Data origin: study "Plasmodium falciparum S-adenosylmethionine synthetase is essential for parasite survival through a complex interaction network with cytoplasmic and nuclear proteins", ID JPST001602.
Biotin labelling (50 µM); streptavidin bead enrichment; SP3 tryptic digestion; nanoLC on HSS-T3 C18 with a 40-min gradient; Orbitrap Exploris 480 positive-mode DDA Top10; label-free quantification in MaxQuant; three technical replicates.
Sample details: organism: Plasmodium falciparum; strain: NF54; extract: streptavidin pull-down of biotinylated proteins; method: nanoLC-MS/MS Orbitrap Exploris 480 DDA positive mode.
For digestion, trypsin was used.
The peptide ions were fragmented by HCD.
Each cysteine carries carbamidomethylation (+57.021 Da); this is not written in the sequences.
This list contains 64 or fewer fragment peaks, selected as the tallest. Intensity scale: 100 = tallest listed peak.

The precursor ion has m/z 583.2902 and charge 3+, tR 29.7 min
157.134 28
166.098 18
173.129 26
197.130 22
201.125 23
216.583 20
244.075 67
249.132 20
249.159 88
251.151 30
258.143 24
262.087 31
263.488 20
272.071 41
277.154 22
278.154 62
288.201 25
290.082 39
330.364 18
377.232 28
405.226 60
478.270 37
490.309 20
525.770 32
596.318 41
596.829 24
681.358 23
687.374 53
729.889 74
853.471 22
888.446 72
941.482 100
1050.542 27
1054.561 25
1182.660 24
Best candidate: ECPGLHITAYQSIMK
Confidence: confident, 99%
Modified residues: only the fixed ones | Molecular formula: C76H122N20O23S2 | Matched intensity: 41% | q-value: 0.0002 | Neutral mass: 1746.849 Da
Interpreted peaks: 278.154 (y2); 478.270 (y4); 941.482 (y8); 1054.561 (y9); 596.318 (y10++); 681.358 (y12++); 729.889 (y13++); 290.082 (b2); 272.071 (b2-H2O); 262.087 (a2); 405.226 (PGLH internal)